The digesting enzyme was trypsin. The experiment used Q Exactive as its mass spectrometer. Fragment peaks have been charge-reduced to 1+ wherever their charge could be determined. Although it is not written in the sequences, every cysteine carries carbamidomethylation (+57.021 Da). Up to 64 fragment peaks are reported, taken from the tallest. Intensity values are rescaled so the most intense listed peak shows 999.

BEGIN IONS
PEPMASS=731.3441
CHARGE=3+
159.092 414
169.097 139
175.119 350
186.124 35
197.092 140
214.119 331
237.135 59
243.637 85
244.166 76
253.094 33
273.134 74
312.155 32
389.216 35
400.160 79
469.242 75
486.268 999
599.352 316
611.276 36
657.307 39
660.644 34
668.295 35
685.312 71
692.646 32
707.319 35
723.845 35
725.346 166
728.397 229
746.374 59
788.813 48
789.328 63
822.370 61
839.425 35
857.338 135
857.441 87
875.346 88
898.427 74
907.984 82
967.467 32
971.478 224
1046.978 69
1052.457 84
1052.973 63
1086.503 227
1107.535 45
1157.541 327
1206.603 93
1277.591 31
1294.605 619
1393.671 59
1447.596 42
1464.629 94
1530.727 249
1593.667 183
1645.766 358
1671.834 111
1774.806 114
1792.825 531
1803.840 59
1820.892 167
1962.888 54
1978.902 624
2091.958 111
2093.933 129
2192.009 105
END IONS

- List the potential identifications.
  1. VNWFDHVHADNEEIPVDR (99%)

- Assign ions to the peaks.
  159.092 is W immonium | 175.119 is y1 | 186.124 is a2 | 197.092 is b2-NH3 | 214.119 is b2 | 237.135 is int. HV | 243.637 is y4 2+ | 253.094 is int. DH | 312.155 is int. PVD | 389.216 is y3 | 400.160 is int. FDH | 469.242 is y4-NH3 | 486.268 is y4 | 599.352 is y5 | 611.276 is b10 2+ | 668.295 is b11 2+ | 725.346 is precursor-H2O 3+ | 728.397 is y6 | 839.425 is y7-H2O | 857.441 is y7 | 898.427 is b7 | 971.478 is y8 | 1046.978 is y17 2+ | 1086.503 is y9 | 1157.541 is y10 | 1277.591 is y11-NH3 | 1294.605 is y11 | 1393.671 is y12 | 1447.596 is b12-NH3 | 1464.629 is b12 | 1530.727 is y13 | 1593.667 is b13 | 1645.766 is y14 | 1774.806 is y15-H2O | 1792.825 is y15 | 1978.902 is y16 | 2192.009 is precursor

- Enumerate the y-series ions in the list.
  y1, y3, y4, y5, y6, y7, y8, y9, y10, y11, y12, y13, y14, y15, y16 and y17.

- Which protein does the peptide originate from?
  Uncharacterized protein (NEMVEDRAFT_v1g232296, A7RUV4), residues 93 to 110.

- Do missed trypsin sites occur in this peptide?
  No missed cleavages.